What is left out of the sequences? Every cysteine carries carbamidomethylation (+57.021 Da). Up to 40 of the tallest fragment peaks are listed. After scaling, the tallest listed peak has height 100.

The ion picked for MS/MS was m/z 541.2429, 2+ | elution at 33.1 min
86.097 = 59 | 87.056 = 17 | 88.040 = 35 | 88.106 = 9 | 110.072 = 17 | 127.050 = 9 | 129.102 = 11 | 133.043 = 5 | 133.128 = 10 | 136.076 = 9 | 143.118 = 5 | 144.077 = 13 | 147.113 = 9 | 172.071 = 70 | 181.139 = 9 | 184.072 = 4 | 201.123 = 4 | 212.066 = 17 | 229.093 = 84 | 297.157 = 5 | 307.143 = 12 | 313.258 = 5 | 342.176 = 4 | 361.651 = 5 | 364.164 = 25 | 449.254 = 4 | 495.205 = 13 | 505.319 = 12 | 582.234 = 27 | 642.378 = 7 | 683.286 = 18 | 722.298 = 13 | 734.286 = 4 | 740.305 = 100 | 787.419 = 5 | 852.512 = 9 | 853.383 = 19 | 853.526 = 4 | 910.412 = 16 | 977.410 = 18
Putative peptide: NGGLGTSMGCK
Posterior probability: 99%
Modifications: only the fixed ones | Chemical formula: C41H72N14O16S2 | Protein's organism: Homo sapiens | Precursor neutral mass: 1080.471 Da | Order not shown by the fragments: N1-G2
Fragment matches: 147.113 [y1], 307.143 [y2], 364.164 [y3], 495.205 [y4], 582.234 [y5], 683.286 [y6], 740.305 [y7], 853.383 [y8], 910.412 [y9], 172.071 [b2], 229.093 [b3], 342.176 [b4], 129.102 [y1-H2O], 722.298 [y7-H2O], 361.651 [y7-H2O^2+], 212.066 [b3-NH3], 87.056 [a1], 144.077 [a2], 86.097 [Imm-L/I], 133.043 [Imm-C(cam)]

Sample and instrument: The sample derives from Homo sapiens. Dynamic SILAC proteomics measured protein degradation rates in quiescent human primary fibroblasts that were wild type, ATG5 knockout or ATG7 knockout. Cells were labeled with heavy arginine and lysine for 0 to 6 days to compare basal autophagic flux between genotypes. Sample details: strain: HCA2-hTert; material: primary fibroblasts; genotype: wild type; treatment: heavy SILAC labeling (13C6 Arg, 13C6 Lys); time: 4 days of labeling; medium: SILAC MEM with 15% dialyzed FBS; setting: confluent quiescent culture; fraction: 4. MS2 fragmentation method: HCD.